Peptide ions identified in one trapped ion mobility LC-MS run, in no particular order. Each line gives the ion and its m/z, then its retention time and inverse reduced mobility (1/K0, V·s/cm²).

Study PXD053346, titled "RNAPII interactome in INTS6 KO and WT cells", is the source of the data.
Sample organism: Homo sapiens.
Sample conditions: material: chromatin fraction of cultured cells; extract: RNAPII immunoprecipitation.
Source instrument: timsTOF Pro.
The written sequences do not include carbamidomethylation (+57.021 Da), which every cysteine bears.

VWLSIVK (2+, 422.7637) RT 29.4 min; 1/K0 = 0.775
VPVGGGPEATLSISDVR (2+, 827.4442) RT 26.9 min; 1/K0 = 1.064
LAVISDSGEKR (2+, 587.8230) RT 11.7 min; 1/K0 = 0.897
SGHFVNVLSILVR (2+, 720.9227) RT 38.0 min; 1/K0 = 0.999
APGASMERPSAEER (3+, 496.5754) RT 9.1 min; 1/K0 = 0.762
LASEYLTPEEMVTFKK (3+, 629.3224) RT 29.0 min; 1/K0 = 0.848
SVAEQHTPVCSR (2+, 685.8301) RT 7.6 min; 1/K0 = 0.945
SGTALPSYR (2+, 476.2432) RT 14.7 min; 1/K0 = 0.818
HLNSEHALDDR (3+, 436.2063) RT 7.2 min; 1/K0 = 0.754
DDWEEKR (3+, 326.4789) RT 8.6 min; 1/K0 = 0.652
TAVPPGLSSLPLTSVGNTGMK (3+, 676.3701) RT 34.5 min; 1/K0 = 1.007
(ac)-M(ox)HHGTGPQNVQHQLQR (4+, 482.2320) RT 8.8 min; 1/K0 = 0.781
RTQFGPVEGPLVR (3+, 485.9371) RT 21.7 min; 1/K0 = 0.777
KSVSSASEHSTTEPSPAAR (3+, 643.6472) RT 6.3 min; 1/K0 = 0.811
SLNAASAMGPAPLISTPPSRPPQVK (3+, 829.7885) RT 27.0 min; 1/K0 = 0.917
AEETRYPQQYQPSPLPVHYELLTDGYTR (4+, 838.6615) RT 29.7 min; 1/K0 = 0.899
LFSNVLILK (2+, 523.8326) RT 33.7 min; 1/K0 = 0.838
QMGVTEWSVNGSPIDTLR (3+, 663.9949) RT 33.0 min; 1/K0 = 0.889
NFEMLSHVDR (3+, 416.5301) RT 20.4 min; 1/K0 = 0.769
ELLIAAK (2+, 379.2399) RT 19.1 min; 1/K0 = 0.718
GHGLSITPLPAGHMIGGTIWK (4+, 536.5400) RT 30.7 min; 1/K0 = 0.860
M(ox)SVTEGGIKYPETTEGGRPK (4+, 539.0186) RT 13.5 min; 1/K0 = 0.837
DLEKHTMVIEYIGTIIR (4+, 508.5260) RT 36.4 min; 1/K0 = 0.788
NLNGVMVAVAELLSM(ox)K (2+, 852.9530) RT 42.9 min; 1/K0 = 1.165
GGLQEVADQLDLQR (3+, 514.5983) RT 30.4 min; 1/K0 = 0.786
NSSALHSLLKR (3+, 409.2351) RT 14.1 min; 1/K0 = 0.725